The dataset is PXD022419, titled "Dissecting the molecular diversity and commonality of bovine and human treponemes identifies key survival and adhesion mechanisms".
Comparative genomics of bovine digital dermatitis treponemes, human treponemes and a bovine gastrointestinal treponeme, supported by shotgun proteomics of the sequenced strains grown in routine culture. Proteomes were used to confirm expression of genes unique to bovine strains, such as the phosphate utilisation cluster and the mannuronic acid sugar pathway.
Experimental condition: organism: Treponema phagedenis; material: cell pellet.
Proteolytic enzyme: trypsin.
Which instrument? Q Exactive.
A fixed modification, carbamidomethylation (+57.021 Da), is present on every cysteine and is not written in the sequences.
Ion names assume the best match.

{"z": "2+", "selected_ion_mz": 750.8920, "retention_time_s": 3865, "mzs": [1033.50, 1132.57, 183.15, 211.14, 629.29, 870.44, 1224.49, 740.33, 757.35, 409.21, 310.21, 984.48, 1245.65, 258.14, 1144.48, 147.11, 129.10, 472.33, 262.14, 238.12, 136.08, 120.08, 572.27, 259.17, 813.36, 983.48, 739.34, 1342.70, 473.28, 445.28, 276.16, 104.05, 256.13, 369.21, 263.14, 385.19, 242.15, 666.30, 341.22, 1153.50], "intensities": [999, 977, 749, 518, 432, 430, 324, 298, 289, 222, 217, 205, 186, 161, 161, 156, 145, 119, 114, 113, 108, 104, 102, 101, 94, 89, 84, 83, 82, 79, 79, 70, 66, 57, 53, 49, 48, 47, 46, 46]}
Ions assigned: {"147.11": "y1 +K", "262.14": "y2 +D", "409.21": "y3 +F", "572.27": "y4 +Y", "629.29": "y5 +G", "757.35": "y6 +Q", "870.44": "y7 +I", "1033.50": "y8 +Y", "1132.57": "y9 +V", "1245.65": "y10 +I", "1342.70": "y11 +P", "256.13": "b3 +GTP", "369.21": "b4 +I", "129.10": "y1-H2O", "739.34": "y6-H2O", "740.33": "y6-NH3", "238.12": "b3-H2O", "341.22": "a4", "183.15": "internal PI-CO", "211.14": "internal PI", "242.15": "internal IQ", "263.14": "internal VY", "310.21": "internal PIV", "473.28": "internal PIVY", "120.08": "immonium F", "136.08": "immonium Y"}
Peptide: GTPIVYIQGYFDK, confident
Molecular formula: C72H105N15O20
Calculated monoisotopic mass: 1499.7660 Da
Explained intensity: 80%
Source protein: F420-0--gamma-glutamyl ligase (FUT82_04200, A0A0B7GWU1)
Measured neutral mass: 1499.769 Da
Order taken from the database: G1-T2